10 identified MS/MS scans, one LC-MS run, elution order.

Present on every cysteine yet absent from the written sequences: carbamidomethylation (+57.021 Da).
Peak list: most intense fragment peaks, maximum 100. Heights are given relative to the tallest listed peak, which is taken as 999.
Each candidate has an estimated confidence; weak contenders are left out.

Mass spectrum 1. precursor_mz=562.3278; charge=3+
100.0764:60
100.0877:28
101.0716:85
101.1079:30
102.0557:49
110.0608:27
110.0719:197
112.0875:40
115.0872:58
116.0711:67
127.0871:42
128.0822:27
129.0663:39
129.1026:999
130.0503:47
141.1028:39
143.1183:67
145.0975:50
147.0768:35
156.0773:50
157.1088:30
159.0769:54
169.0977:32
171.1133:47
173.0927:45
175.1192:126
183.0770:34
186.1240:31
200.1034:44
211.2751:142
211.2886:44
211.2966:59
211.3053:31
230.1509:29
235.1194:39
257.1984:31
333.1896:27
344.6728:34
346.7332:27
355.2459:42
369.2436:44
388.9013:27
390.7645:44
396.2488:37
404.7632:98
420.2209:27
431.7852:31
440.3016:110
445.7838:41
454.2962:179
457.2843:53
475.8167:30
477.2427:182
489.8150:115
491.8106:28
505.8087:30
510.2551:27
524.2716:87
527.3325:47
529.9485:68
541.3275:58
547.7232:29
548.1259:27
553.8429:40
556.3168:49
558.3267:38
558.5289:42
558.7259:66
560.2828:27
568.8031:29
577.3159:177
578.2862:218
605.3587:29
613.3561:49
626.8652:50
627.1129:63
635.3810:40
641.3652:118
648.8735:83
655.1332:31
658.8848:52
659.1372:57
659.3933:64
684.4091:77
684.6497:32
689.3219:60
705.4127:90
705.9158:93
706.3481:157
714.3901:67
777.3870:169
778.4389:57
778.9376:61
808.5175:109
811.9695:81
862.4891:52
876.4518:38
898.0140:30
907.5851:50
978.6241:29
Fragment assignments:
| m/z | ion |
|---|---|
| 175.1192 | y1 |
| 333.1896 | y3 |
| 420.2209 | y4 |
| 477.2427 | y5 |
| 578.2862 | y6 |
| 706.3481 | y7 |
| 777.3870 | y8 |
| 876.4518 | y9 |
| 714.3901 | y15++ |
| 778.4389 | y16++ |
| 257.1984 | b2 |
| 129.1026 | b2++ |
| 369.2436 | b7++ |
| 808.5175 | b8 |
| 404.7632 | b8++ |
| 907.5851 | b9 |
| 454.2962 | b9++ |
| 978.6241 | b10 |
| 489.8150 | b10++ |
| 553.8429 | b11++ |
| 157.1088 | y1-H2O |
| 560.2828 | y6-H2O |
| 689.3219 | y7-NH3 |
| 344.6728 | y7-H2O++ |
| 396.2488 | b8-NH3++ |
| 445.7838 | b9-NH3++ |
| 101.1079 | a1 |
| 556.3168 | precursor-NH3+++ |
| 141.1028 | int. AP-CO |
| 143.1183 | int. VA-CO |
| 159.0769 | int. TG |
| 169.0977 | int. AP |
| 171.1133 | int. VA |
| 186.1240 | int. KG |
| 200.1034 | int. AQ |
| 101.0716 | Q immonium |
| 112.0875 | R-NH3 immonium |
| 778.9376 | y16++ 13C |
Top candidate: KKGRAPVAVAQTGSASR with an M+1 precursor
Conf.: confident

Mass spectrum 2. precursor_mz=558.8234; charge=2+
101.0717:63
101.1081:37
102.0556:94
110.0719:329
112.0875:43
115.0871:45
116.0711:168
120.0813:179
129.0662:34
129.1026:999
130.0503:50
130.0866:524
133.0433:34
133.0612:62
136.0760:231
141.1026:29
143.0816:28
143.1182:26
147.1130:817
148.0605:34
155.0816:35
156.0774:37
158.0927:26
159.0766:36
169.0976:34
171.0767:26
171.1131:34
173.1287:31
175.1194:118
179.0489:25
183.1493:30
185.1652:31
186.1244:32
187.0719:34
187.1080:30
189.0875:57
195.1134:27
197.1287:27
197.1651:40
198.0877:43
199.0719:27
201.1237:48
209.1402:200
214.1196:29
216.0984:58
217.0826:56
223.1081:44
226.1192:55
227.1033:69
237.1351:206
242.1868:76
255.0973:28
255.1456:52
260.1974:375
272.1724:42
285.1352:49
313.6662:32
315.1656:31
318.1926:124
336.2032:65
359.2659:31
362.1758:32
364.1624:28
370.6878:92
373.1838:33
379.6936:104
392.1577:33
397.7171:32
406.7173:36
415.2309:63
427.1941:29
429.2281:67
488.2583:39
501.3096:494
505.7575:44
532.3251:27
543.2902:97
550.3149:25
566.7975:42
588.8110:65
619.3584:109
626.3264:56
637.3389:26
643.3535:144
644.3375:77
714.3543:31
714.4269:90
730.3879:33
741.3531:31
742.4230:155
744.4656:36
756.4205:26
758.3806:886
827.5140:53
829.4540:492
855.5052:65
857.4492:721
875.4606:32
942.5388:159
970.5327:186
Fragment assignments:
| m/z | ion |
|---|---|
| 147.1130 | y1 |
| 260.1974 | y2 |
| 359.2659 | y3 |
| 744.4656 | y7 |
| 501.3096 | y9++ |
| 217.0826 | b2 |
| 373.1838 | b3 |
| 543.2902 | b5 |
| 644.3375 | b6 |
| 758.3806 | b7 |
| 379.6936 | b7++ |
| 857.4492 | b8 |
| 429.2281 | b8++ |
| 970.5327 | b9 |
| 129.1026 | y1-H2O |
| 130.0866 | y1-NH3 |
| 242.1868 | y2-H2O |
| 199.0719 | b2-H2O |
| 427.1941 | b4-NH3 |
| 626.3264 | b6-H2O |
| 313.6662 | b6-H2O++ |
| 741.3531 | b7-NH3 |
| 370.6878 | b7-H2O++ |
| 189.0875 | a2 |
| 730.3879 | a7 |
| 829.4540 | a8 |
| 942.5388 | a9 |
| 550.3149 | precursor-NH3++ |
| 143.1182 | int. AV-CO |
| 171.1131 | int. AV |
| 173.1287 | int. VT-CO |
| 186.1244 | int. NV-CO |
| 198.0877 | int. TN-H2O |
| 201.1237 | int. VT |
| 214.1196 | int. NV |
| 216.0984 | int. TN |
| 315.1656 | int. VTN |
| 101.1081 | K immonium |
| 112.0875 | R-NH3 immonium |
Top candidate: DTRAVTNVIK
Conf.: confident

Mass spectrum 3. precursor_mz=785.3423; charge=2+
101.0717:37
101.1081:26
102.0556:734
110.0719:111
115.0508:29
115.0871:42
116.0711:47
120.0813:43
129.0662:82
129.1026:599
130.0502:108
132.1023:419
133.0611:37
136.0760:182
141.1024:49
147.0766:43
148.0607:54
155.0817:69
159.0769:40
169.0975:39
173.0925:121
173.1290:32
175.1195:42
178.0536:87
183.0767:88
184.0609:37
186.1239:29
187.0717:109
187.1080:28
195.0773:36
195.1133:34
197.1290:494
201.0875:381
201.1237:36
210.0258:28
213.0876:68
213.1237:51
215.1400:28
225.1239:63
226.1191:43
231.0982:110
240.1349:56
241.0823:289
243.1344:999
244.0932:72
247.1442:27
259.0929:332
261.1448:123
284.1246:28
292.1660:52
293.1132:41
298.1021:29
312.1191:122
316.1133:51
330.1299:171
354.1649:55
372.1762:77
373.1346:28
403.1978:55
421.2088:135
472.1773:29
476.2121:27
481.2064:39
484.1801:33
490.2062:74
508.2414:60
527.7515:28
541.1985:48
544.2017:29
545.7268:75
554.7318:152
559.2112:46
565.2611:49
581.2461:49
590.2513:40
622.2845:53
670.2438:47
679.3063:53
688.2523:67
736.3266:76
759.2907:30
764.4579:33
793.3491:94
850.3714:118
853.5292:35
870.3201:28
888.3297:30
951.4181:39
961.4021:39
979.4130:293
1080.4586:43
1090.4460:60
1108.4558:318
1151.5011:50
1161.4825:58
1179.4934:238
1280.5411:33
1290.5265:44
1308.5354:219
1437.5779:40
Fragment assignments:
| m/z | ion |
|---|---|
| 132.1023 | y1 |
| 261.1448 | y2 |
| 292.1660 | b2 |
| 421.2088 | b3 |
| 508.2414 | b4 |
| 565.2611 | b5 |
| 622.2845 | b6 |
| 679.3063 | b7 |
| 736.3266 | b8 |
| 793.3491 | b9 |
| 850.3714 | b10 |
| 979.4130 | b11 |
| 490.2062 | b11++ |
| 1108.4558 | b12 |
| 554.7318 | b12++ |
| 1179.4934 | b13 |
| 590.2513 | b13++ |
| 1308.5354 | b14 |
| 1437.5779 | b15 |
| 243.1344 | y2-H2O |
| 372.1762 | y3-H2O |
| 403.1978 | b3-H2O |
| 961.4021 | b11-H2O |
| 481.2064 | b11-H2O++ |
| 1090.4460 | b12-H2O |
| 545.7268 | b12-H2O++ |
| 1161.4825 | b13-H2O |
| 581.2461 | b13-H2O++ |
| 1290.5265 | b14-H2O |
| 101.1081 | a1 |
| 951.4181 | a11 |
| 1080.4586 | a12 |
| 1151.5011 | a13 |
| 1280.5411 | a14 |
| 115.0508 | int. GG |
| 159.0769 | int. GE-CO |
| 173.0925 | int. EA-CO |
| 183.0767 | int. EA-H2O |
| 187.0717 | int. GE |
| 201.0875 | int. EA |
| 231.0982 | int. EE-CO |
| 241.0823 | int. EE-H2O |
| 244.0932 | int. GGE |
| 259.0929 | int. EE |
| 293.1132 | int. YE |
| 298.1021 | int. GEE-H2O |
| 312.1191 | int. EEA-H2O |
| 316.1133 | int. GEE |
| 330.1299 | int. EEA |
| 373.1346 | int. GGEE |
| 102.0556 | E immonium |
| 136.0760 | Y immonium |
Top candidate: KYESGGGGGGEEAEEI with an M+1 precursor
Conf.: confident

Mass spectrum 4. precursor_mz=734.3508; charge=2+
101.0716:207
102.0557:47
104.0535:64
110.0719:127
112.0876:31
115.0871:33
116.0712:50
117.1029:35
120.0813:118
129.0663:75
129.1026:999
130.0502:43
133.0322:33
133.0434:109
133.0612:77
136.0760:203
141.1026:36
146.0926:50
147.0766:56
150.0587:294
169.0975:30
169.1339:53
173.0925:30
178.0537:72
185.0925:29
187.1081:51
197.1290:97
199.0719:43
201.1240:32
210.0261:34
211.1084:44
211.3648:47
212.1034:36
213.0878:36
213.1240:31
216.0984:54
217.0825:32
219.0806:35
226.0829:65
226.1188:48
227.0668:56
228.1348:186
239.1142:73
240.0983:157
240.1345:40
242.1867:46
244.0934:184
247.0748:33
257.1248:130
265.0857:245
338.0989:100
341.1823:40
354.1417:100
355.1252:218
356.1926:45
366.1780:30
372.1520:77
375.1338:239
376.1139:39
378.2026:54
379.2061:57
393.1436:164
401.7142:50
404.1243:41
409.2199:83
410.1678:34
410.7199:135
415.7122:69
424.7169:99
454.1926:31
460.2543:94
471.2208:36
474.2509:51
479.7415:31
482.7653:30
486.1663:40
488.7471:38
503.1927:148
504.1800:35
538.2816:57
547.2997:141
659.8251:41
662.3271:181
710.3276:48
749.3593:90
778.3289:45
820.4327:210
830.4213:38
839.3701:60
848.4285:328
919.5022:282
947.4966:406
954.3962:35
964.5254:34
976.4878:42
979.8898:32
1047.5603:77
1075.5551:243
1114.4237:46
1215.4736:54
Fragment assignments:
| m/z | ion |
|---|---|
| 150.0587 | y1 |
| 265.0857 | y2 |
| 393.1436 | y3 |
| 547.2997 | b4 |
| 662.3271 | b5 |
| 749.3593 | b6 |
| 848.4285 | b7 |
| 424.7169 | b7++ |
| 947.4966 | b8 |
| 474.2509 | b8++ |
| 1075.5551 | b9 |
| 538.2816 | b9++ |
| 659.8251 | b11++ |
| 247.0748 | y2-H2O |
| 375.1338 | y3-H2O |
| 376.1139 | y3-NH3 |
| 503.1927 | y4-H2O |
| 504.1800 | y4-NH3 |
| 366.1780 | b6-H2O++ |
| 830.4213 | b7-H2O |
| 415.7122 | b7-H2O++ |
| 820.4327 | a7 |
| 919.5022 | a8 |
| 1047.5603 | a9 |
| 356.1926 | int. VQQ |
| 372.1520 | int. QQD |
| 471.2208 | int. VQQD |
| 101.0716 | Q immonium |
| 104.0535 | M immonium |
| 112.0876 | R-NH3 immonium |
| 120.0813 | F immonium |
Top candidate: RKFDDSVVQQDM
Conf.: confident

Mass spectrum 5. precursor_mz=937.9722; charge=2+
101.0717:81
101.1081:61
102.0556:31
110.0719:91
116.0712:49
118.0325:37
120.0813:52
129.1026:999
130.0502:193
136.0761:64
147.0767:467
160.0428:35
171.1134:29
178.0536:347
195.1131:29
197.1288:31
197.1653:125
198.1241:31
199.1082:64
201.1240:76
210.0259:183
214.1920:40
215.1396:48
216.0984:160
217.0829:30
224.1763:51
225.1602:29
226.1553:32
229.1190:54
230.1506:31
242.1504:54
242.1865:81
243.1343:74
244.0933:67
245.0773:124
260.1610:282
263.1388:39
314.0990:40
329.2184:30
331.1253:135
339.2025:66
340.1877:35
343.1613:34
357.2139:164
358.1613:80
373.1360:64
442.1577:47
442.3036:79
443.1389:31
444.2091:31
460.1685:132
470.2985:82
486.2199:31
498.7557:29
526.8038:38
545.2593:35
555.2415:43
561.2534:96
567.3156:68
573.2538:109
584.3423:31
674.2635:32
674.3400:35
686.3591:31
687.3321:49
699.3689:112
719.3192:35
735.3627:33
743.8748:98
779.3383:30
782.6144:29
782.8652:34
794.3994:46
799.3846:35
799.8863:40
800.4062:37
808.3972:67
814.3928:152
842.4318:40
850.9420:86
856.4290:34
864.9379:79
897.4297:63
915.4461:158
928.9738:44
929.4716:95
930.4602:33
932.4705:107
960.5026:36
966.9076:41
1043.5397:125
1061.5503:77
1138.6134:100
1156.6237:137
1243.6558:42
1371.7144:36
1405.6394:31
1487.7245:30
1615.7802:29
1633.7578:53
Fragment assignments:
| m/z | ion |
|---|---|
| 147.0767 | y1 |
| 260.1610 | y2 |
| 719.3192 | y6 |
| 960.5026 | y8 |
| 1061.5503 | y9 |
| 1405.6394 | y12 |
| 1633.7578 | y14 |
| 242.1865 | b2 |
| 357.2139 | b3 |
| 470.2985 | b4 |
| 584.3423 | b5 |
| 699.3689 | b6 |
| 814.3928 | b7 |
| 915.4461 | b8 |
| 1043.5397 | b9 |
| 1156.6237 | b10 |
| 1243.6558 | b11 |
| 1371.7144 | b12 |
| 686.3591 | b12++ |
| 743.8748 | b13++ |
| 1615.7802 | b14 |
| 808.3972 | b14++ |
| 864.9379 | b15++ |
| 130.0502 | y1-NH3 |
| 242.1504 | y2-H2O |
| 243.1343 | y2-NH3 |
| 486.2199 | y4-H2O |
| 224.1763 | b2-H2O |
| 225.1602 | b2-NH3 |
| 339.2025 | b3-H2O |
| 340.1877 | b3-NH3 |
| 567.3156 | b5-NH3 |
| 897.4297 | b8-H2O |
| 1138.6134 | b10-H2O |
| 735.3627 | b13-NH3++ |
| 799.3846 | b14-H2O++ |
| 799.8863 | b14-NH3++ |
| 856.4290 | b15-NH3++ |
| 101.1081 | a1 |
| 214.1920 | a2 |
| 329.2184 | a3 |
| 442.3036 | a4 |
| 928.9738 | precursor-H2O++ |
| 201.1240 | int. IS |
| 216.0984 | int. SQ |
| 217.0829 | int. DT |
| 229.1190 | int. ID |
| 230.1506 | int. TK |
| 244.0933 | int. QD |
| 245.0773 | int. DE |
| 331.1253 | int. SQD |
| 343.1613 | int. DLN |
| 358.1613 | int. DEL |
| 373.1360 | int. QDE |
| 444.2091 | int. ISQD |
| 460.1685 | int. SQDE |
| 101.0717 | Q immonium |
| 102.0556 | E immonium |
| 929.4716 | precursor-H2O++ 13C |
Top candidate: KIDLNN[Deamidated]DTKISQDELQ
Conf.: fairly confident

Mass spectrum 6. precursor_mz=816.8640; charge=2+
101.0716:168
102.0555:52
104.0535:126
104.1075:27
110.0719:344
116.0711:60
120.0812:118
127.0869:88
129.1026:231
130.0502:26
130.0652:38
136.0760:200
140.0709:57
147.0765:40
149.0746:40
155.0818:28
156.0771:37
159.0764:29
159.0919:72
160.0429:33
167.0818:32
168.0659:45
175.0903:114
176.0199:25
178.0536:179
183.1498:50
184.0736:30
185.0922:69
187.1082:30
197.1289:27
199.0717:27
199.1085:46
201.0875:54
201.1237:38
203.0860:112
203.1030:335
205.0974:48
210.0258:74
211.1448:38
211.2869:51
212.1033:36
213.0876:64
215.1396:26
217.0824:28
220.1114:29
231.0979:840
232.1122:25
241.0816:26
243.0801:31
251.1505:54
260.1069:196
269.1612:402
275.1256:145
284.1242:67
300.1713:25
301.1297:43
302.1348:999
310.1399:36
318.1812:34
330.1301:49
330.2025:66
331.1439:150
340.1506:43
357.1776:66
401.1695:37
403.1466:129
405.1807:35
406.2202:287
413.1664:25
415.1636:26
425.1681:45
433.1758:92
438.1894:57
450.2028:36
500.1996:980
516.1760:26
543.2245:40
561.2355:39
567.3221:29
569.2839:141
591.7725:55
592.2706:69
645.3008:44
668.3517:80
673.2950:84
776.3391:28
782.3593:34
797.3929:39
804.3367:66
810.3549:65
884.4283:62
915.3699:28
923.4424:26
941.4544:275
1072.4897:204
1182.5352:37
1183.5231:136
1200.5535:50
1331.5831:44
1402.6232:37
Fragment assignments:
| m/z | ion |
|---|---|
| 269.1612 | y2 |
| 406.2202 | y3 |
| 569.2839 | y4 |
| 668.3517 | y5 |
| 797.3929 | y6 |
| 884.4283 | y7 |
| 941.4544 | y8 |
| 1072.4897 | y9 |
| 1200.5535 | y10 |
| 1331.5831 | y11 |
| 1402.6232 | y12 |
| 231.0979 | b2 |
| 302.1348 | b3 |
| 433.1758 | b4 |
| 561.2355 | b5 |
| 251.1505 | y2-H2O |
| 923.4424 | y8-H2O |
| 1182.5352 | y10-H2O |
| 1183.5231 | y10-NH3 |
| 591.7725 | y10-H2O++ |
| 592.2706 | y10-NH3++ |
| 213.0876 | b2-H2O |
| 284.1242 | b3-H2O |
| 415.1636 | b4-H2O |
| 543.2245 | b5-H2O |
| 203.1030 | a2 |
| 405.1807 | a4 |
| 175.0903 | int. AM-CO |
| 199.0717 | int. SE-H2O |
| 201.0875 | int. EA |
| 203.0860 | int. AM |
| 217.0824 | int. SE |
| 232.1122 | int. MQ-CO |
| 260.1069 | int. MQ |
| 275.1256 | int. HH |
| 301.1297 | int. YH |
| 331.1439 | int. AMQ |
| 438.1894 | int. YHH |
| 101.0716 | Q immonium |
| 102.0555 | E immonium |
| 104.0535 | M immonium |
| 110.0719 | H immonium |
| 136.0760 | Y immonium |
Top candidate: TEAMQMGSEVYHHL
Conf.: confident

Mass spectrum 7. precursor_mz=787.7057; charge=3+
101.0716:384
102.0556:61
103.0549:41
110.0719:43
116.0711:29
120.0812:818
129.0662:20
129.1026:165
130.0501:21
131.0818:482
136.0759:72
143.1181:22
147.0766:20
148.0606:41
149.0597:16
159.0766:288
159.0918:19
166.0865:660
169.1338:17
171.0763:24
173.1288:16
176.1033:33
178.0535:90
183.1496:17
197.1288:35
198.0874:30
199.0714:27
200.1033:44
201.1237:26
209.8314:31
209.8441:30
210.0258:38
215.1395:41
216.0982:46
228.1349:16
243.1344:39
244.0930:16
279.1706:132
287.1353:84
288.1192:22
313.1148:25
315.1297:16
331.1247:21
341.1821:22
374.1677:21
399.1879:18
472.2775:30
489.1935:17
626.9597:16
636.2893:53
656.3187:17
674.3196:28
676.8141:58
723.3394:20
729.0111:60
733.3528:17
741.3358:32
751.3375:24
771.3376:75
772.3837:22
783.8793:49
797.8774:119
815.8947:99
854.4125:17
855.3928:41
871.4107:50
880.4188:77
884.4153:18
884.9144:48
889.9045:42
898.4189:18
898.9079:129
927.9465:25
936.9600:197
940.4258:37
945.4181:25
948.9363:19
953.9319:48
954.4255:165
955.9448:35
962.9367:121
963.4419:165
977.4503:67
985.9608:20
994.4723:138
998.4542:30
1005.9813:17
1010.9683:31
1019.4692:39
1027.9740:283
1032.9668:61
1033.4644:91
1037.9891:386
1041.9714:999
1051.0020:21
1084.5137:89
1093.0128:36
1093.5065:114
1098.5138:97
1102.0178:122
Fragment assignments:
| m/z | ion |
|---|---|
| 166.0865 | y1 |
| 279.1706 | y2 |
| 772.3837 | y13++ |
| 815.8947 | y14++ |
| 880.4188 | y15++ |
| 936.9600 | y16++ |
| 994.4723 | y17++ |
| 1037.9891 | y18++ |
| 1102.0178 | y19++ |
| 159.0766 | b2 |
| 287.1353 | b3 |
| 374.1677 | b4 |
| 489.1935 | b5 |
| 898.4189 | b16++ |
| 977.4503 | b18++ |
| 1041.9714 | b19++ |
| 1098.5138 | b20++ |
| 871.4107 | y15-H2O++ |
| 927.9465 | y16-H2O++ |
| 985.9608 | y17-NH3++ |
| 1093.0128 | y19-H2O++ |
| 1093.5065 | y19-NH3++ |
| 889.9045 | b16-NH3++ |
| 1032.9668 | b19-H2O++ |
| 1033.4644 | b19-NH3++ |
| 131.0818 | a2 |
| 198.0874 | int. QS-H2O |
| 200.1033 | int. AQ |
| 215.1395 | int. LE-CO |
| 216.0982 | int. QS |
| 243.1344 | int. LE |
| 288.1192 | int. SAE |
| 313.1148 | int. QSD-H2O |
| 331.1247 | int. QSD |
| 101.0716 | Q immonium |
| 102.0556 | E immonium |
| 120.0812 | F immonium |
| 136.0759 | Y immonium |
Top candidate: SAQSDLESTQRESRGYSAEIF
Conf.: confident

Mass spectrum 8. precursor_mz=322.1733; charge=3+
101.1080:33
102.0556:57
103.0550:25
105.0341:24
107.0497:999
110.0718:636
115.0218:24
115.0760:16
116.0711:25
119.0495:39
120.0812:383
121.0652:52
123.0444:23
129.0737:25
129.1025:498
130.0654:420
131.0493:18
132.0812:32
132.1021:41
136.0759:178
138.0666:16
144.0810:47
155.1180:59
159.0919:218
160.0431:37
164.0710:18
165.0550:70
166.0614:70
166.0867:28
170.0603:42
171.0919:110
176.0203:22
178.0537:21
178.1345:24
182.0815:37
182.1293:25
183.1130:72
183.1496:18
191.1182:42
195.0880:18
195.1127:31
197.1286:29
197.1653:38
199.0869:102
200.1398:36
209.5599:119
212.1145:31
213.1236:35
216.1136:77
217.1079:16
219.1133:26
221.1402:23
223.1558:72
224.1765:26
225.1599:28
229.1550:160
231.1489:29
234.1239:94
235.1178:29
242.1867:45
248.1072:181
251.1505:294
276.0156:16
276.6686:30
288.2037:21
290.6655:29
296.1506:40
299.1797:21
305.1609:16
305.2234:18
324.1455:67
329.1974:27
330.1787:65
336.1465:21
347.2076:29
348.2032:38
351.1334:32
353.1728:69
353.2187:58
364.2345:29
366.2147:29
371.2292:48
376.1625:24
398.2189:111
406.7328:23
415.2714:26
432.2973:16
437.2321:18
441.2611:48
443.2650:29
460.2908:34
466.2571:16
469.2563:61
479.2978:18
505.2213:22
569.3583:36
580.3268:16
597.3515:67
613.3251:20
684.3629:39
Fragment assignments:
| m/z | ion |
|---|---|
| 182.0815 | y1 |
| 505.2213 | y3 |
| 200.1398 | b2 |
| 347.2076 | b3 |
| 460.2908 | b4 |
| 597.3515 | b5 |
| 299.1797 | b5++ |
| 164.0710 | y1-H2O |
| 182.1293 | b2-H2O |
| 183.1130 | b2-NH3 |
| 329.1974 | b3-H2O |
| 330.1787 | b3-NH3 |
| 443.2650 | b4-NH3 |
| 580.3268 | b5-NH3 |
| 290.6655 | b5-NH3++ |
| 101.1080 | a1 |
| 432.2973 | a4 |
| 569.3583 | a5 |
| 398.2189 | int. FLH |
| 437.2321 | int. LHW |
| 469.2563 | int. AFLH |
| 110.0718 | H immonium |
| 120.0812 | F immonium |
| 136.0759 | Y immonium |
| 159.0919 | W immonium |
Top candidate: KAFLHWY
Conf.: fairly confident

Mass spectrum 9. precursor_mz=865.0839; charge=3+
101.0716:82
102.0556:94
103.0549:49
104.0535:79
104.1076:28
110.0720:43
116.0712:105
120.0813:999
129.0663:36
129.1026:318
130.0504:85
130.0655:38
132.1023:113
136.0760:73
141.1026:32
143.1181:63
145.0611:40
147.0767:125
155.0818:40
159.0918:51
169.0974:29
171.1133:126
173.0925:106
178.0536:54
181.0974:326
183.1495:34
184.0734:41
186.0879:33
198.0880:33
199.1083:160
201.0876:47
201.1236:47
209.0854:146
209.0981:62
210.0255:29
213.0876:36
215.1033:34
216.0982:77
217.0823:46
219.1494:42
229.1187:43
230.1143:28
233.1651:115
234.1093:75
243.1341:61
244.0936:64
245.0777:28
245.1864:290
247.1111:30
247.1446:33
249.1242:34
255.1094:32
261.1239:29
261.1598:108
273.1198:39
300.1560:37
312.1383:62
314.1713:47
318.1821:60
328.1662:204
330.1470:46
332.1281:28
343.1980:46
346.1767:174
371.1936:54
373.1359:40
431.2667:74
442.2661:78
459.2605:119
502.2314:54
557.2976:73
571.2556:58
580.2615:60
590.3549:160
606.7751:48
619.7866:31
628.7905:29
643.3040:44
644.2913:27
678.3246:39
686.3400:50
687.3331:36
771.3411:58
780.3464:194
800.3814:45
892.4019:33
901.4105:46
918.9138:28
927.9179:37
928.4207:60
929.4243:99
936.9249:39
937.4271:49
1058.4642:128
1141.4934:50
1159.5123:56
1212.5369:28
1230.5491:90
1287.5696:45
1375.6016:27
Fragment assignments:
| m/z | ion |
|---|---|
| 132.1023 | y1 |
| 245.1864 | y2 |
| 590.3549 | y5 |
| 343.1980 | b3 |
| 442.2661 | b4 |
| 557.2976 | b5 |
| 686.3400 | b6 |
| 800.3814 | b7 |
| 929.4243 | b8 |
| 1058.4642 | b9 |
| 1159.5123 | b10 |
| 580.2615 | b10++ |
| 1230.5491 | b11 |
| 1287.5696 | b12 |
| 644.2913 | b12++ |
| 780.3464 | b15++ |
| 901.4105 | b17++ |
| 936.9249 | b18++ |
| 1141.4934 | b10-H2O |
| 571.2556 | b10-H2O++ |
| 1212.5369 | b11-H2O |
| 606.7751 | b11-H2O++ |
| 771.3411 | b15-H2O++ |
| 892.4019 | b17-H2O++ |
| 927.9179 | b18-H2O++ |
| 928.4207 | b18-NH3++ |
| 198.0880 | int. AGS-H2O |
| 216.0982 | int. AGS |
| 230.1143 | int. TAG |
| 255.1094 | int. GSQ-H2O |
| 273.1198 | int. GSQ |
| 300.1560 | int. GIE |
| 312.1383 | int. MPT-H2O |
| 314.1713 | int. VDV |
| 328.1662 | int. PTF-H2O |
| 330.1470 | int. MPT |
| 332.1281 | int. EAM |
| 346.1767 | int. PTF |
| 371.1936 | int. GIEA |
| 373.1359 | int. ENE |
| 459.2605 | int. PTFL |
| 101.0716 | Q immonium |
| 102.0556 | E immonium |
| 104.0535 | M immonium |
| 120.0813 | F immonium |
| 937.4271 | b18++ 13C |
Top candidate: KVDVDENEETAGSQGIEAMPTFLL
Conf.: confident

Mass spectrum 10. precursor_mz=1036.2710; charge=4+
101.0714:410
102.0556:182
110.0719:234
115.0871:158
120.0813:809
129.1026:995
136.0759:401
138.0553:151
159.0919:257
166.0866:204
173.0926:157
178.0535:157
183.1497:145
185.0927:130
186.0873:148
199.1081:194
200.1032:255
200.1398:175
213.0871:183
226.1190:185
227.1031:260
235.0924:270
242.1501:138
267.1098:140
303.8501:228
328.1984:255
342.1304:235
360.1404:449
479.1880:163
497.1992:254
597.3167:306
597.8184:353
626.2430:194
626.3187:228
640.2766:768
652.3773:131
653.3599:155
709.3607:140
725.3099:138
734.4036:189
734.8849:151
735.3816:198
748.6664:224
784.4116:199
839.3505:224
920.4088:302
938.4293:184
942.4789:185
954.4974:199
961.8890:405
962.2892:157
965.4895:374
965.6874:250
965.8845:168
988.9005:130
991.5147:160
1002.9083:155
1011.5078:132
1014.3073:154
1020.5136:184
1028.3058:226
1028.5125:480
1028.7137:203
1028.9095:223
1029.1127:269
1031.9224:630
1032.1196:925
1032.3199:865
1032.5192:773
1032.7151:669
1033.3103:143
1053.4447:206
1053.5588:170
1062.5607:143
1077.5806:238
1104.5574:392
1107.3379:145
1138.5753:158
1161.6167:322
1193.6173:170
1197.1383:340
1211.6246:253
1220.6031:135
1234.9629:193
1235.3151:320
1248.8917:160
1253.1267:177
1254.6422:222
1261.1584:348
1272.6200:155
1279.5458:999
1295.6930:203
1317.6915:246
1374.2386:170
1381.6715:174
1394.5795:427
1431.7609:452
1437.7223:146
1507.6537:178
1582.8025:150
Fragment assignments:
| m/z | ion |
|---|---|
| 360.1404 | y3 |
| 497.1992 | y4 |
| 626.2430 | y5 |
| 725.3099 | y6 |
| 839.3505 | y7 |
| 938.4293 | y8 |
| 1053.4447 | y9 |
| 1279.5458 | y11 |
| 640.2766 | y11++ |
| 1394.5795 | y12 |
| 1507.6537 | y13 |
| 200.1398 | b2 |
| 328.1984 | b3 |
| 653.3599 | b6 |
| 1193.6173 | b11 |
| 597.3167 | b11++ |
| 734.8849 | b13++ |
| 784.4116 | b14++ |
| 1161.6167 | b21++ |
| 1197.1383 | b22++ |
| 1261.1584 | b23++ |
| 1317.6915 | b24++ |
| 1374.2386 | b25++ |
| 1431.7609 | b26++ |
| 342.1304 | y3-H2O |
| 479.1880 | y4-H2O |
| 920.4088 | y8-H2O |
| 991.5147 | b9-NH3 |
| 1011.5078 | b18-NH3++ |
| 242.1501 | int. GLA |
| 101.0714 | Q immonium |
| 102.0556 | E immonium |
| 110.0719 | H immonium |
| 120.0813 | F immonium |
| 597.8184 | b11++ 13C |
| 735.3816 | b13++ 13C |
Top candidate: KAQPVENLQNAFQVAEDRLGLAQLLDPEDVNVEHPDE with an M+1 precursor
Conf.: confident

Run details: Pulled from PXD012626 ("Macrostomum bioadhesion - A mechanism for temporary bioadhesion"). The sample was taken from Macrostomum lignano. Experimental condition: strain: DV1; material: tail tissue; extract: deglycosylated. Proteins were cut into peptides with Lys-N. Spectra were acquired by HCD fragmentation; the instrument was Q Exactive.